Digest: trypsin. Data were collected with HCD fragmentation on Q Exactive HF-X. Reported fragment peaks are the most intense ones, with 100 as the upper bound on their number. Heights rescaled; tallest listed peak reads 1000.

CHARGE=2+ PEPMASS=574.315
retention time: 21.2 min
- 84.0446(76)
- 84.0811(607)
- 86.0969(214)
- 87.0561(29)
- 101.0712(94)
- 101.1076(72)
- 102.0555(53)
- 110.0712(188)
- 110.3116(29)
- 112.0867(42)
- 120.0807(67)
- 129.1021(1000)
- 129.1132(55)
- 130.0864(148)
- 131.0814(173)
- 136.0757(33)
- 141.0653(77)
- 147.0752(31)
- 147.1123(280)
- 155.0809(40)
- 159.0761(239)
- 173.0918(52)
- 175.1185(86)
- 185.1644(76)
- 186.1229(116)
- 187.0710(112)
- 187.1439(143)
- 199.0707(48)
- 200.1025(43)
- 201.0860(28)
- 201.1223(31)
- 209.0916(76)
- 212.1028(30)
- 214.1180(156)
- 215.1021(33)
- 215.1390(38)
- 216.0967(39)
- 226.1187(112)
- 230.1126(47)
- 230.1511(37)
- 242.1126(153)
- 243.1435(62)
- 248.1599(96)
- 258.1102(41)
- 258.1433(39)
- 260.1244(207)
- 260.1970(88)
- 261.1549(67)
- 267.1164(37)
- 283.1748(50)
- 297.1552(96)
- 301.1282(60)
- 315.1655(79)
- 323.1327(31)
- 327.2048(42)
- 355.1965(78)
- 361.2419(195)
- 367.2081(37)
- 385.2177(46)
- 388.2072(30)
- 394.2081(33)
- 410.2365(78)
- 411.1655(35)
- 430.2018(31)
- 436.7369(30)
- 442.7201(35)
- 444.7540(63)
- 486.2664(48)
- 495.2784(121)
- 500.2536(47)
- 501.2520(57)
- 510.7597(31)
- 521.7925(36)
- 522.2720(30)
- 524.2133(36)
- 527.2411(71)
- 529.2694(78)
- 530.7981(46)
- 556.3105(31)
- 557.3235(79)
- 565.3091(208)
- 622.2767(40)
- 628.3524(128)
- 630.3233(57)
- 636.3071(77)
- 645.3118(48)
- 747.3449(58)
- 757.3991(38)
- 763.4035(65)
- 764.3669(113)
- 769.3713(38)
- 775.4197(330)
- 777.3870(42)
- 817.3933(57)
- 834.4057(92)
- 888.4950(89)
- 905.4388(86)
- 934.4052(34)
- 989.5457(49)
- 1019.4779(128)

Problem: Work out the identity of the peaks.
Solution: 147.11 = y1 +K, 248.16 = y2 +T, 385.22 = y3 +H, 628.35 = y5 +SR, 775.42 = y6 +F, 388.21 = y6^2, 888.50 = y7 +L, 444.75 = y7^2, 989.55 = y8 +T, 495.28 = y8^2, 530.80 = y9^2 +A, 159.08 = b2 +SA, 260.12 = b3 +T, 763.40 = b7, 501.25 = b9^2 +HT, 129.10 = y1-H2O, 130.09 = y1-NH3, 230.15 = y2-H2O, 367.21 = y3-H2O, 757.40 = y6-H2O, 486.27 = y8-H2O^2, 521.79 = y9-H2O^2, 141.07 = b2-H2O, 242.11 = b3-H2O, 355.20 = b4-H2O, 131.08 = a2, 565.31 = precursor-H2O^2, 84.08 = imm. K-NH3, 86.10 = imm. L/I, 101.11 = imm. K, 110.07 = imm. H, 112.09 = imm. R-NH3, 120.08 = imm. F, 129.11 = imm. R

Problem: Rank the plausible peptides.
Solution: SATLFSRHTK
Certainty: 99%

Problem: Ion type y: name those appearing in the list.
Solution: y1, y2, y3, y5, y6, y7, y8 and y9.